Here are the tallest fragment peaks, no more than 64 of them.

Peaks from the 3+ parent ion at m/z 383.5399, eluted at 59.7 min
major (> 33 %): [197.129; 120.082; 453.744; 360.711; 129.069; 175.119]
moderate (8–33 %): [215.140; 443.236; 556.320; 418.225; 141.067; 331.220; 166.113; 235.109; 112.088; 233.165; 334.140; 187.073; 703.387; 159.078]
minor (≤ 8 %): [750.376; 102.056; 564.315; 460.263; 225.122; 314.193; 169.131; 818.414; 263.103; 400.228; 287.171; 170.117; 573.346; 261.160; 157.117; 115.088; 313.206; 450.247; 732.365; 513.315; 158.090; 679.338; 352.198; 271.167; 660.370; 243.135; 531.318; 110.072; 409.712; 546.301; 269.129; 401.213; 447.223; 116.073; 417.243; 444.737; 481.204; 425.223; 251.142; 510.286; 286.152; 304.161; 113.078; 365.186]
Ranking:
1. EIADFIERR, 99%
Mods: none
Monoisotopic mass: 1147.5986 Da
Mass error: -0.6 ppm
Matched intensity: 64%
Cleavages seen: 8 of 8
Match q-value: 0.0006
Protein: Aminotransferase class I/classII large domain-containing protein (KY290_000238, A0ABQ7WIR2)
Taxon: Solanum tuberosum
Peak identities: a1 (102.06), immonium R-NH3 (112.09), immonium F (120.08), y1-NH3 (158.09), AD-CO internal (159.08), y2²⁺ (166.11), y1 (175.12), AD internal (187.07), a2 (215.14), b2-H2O (225.12), FI-CO internal (233.17), DF-CO internal (235.11), b2 (243.14), FI internal (261.16), DF internal (263.10), ER internal (286.15), y2-NH3 (314.19), y2 (331.22), ADF internal (334.14), y5-NH3²⁺ (352.20), y5²⁺ (360.71), y6-NH3²⁺ (409.71), y6²⁺ (418.23), y3-NH3 (443.24), y7-H2O²⁺ (444.74), IADF internal (447.22), y7²⁺ (453.74), y3 (460.26), y8²⁺ (510.29), FIER internal (546.30), y4-NH3 (556.32), y4 (573.35), y5-NH3 (703.39), y6-NH3 (818.41)

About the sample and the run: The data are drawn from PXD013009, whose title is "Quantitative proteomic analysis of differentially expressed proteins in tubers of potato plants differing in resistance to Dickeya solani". In terms of species, the sample is from Solanum tuberosum. Conditions of this sample: material: tuber tissue. Digestion protease: trypsin. Data acquired on Q Exactive.